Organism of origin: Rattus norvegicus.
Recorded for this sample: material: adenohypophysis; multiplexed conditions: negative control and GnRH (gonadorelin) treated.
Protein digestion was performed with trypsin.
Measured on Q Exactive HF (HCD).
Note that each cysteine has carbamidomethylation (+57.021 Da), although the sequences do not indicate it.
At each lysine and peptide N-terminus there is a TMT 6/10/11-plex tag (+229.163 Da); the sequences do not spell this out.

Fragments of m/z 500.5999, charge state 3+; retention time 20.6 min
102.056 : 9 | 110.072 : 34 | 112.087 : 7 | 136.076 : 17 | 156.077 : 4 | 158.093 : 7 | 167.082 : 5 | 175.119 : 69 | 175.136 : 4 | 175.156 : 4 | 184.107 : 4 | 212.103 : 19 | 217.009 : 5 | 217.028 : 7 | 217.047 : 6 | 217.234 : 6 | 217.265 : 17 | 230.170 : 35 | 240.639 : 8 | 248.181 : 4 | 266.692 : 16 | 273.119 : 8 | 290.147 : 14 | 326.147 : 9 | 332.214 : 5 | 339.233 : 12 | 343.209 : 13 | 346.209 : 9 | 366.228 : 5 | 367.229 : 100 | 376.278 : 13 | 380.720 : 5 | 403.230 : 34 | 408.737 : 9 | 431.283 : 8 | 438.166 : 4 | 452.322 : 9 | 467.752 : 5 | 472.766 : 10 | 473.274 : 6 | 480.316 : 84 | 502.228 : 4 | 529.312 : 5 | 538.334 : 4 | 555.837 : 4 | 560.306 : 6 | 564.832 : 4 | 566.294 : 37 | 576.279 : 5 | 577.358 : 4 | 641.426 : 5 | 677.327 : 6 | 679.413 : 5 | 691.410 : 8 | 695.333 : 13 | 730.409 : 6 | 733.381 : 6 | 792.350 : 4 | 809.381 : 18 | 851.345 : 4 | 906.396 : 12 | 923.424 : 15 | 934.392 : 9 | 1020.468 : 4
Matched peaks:
| m/z | ion |
|---|---|
| 175.119 | y1 +R |
| 290.147 | y2 +D |
| 403.230 | y3 +I |
| 566.294 | y4 +Y |
| 695.333 | y5 +E |
| 809.381 | y6 +N |
| 923.424 | y7 +N |
| 1020.468 | y8 +P |
| 367.229 | b1 +H |
| 480.316 | b2 +L |
| 691.410 | b4 +PN |
| 346.209 | b4(2+) |
| 467.752 | b6(2+) +NE |
| 158.093 | y1-17 |
| 273.119 | y2-17 |
| 677.327 | y5-18 |
| 792.350 | y6-17 |
| 906.396 | y7-17 |
| 502.228 | y8-17(2+) |
| 339.233 | a1 |
| 452.322 | a2 |
| 184.107 | internal-PN-28 |
| 212.103 | internal-PN |
| 326.147 | internal-PNN |
| 102.056 | immonium E |
| 110.072 | immonium H |
| 112.087 | immonium R-17 |
| 136.076 | immonium Y |
| 230.170 | cleaved tag |
Sequence: HLPNNEYIDR
Reliability: 0.99
PTMs: only the fixed ones | Precursor error: +3.2 ppm | Share of listed intensity explained: 72% | Cleavages seen: 9 of 9 | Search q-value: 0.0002 | From protein: Arginine--tRNA ligase, cytoplasmic (Rars1, P40329) | Protein positions: 144-153 | Taxon: Rattus norvegicus | Measured neutral mass: 1498.778 Da | Residues whose order the peaks leave open: none